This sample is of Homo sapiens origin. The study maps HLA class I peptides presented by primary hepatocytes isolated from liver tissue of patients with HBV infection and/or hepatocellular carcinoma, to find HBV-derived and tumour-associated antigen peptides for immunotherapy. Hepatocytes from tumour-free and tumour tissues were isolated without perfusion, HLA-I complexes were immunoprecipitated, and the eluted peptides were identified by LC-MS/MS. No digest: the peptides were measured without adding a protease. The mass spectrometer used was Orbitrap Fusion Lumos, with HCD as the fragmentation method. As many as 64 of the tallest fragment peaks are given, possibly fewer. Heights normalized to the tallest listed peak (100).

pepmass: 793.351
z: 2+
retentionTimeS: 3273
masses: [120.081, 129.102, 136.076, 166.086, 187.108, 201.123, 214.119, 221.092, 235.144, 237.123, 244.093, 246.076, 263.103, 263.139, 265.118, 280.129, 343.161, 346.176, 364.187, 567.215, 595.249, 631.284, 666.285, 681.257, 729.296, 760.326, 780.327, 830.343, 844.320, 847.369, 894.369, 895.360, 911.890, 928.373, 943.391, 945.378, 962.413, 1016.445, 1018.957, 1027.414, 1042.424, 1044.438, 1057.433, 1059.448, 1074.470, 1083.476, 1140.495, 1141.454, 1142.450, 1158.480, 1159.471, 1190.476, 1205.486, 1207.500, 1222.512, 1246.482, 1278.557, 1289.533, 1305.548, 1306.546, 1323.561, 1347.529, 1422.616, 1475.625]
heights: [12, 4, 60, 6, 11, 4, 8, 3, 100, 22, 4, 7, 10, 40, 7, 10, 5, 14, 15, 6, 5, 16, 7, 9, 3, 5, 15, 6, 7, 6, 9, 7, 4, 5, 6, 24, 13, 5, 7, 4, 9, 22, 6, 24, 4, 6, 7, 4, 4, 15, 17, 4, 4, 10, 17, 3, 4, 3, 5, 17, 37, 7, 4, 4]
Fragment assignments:
120.08,Imm-F
136.08,Imm-Y
166.09,y1
201.12,int VT
214.12,int VN
235.14,a2
237.12,int TY-CO
263.10,y2-NH3
263.14,b2
265.12,int TY
280.13,y2
346.18,b3-H2O
364.19,b3
595.25,b10-H2O^2
631.28,y5
760.33,y6
928.37,y8-NH3
1042.42,y9-NH3
1059.45,y9
1074.47,b9-H2O
1190.48,b10-NH3
1205.49,y10-NH3
1207.50,b10
1222.51,y10
1289.53,b11-NH3
1305.55,y11-H2O
1323.56,y11
1422.62,y12
Putative peptide: YVTYNGQEHDVNF
Est. probability: 99%
Mods: none | Molecular formula: C71H96N18O24 | Calculated mass: 1584.6845 Da | Backbone bonds with an ion: 9 of 12 | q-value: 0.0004 | Source protein: Carbamoyl-phosphate synthase [ammonia], mitochondrial (CPS1, P31327) | Species: Homo sapiens | Neutral mass: 1584.687 Da | Residues the ladder does not order: N5-Q7, H9-D10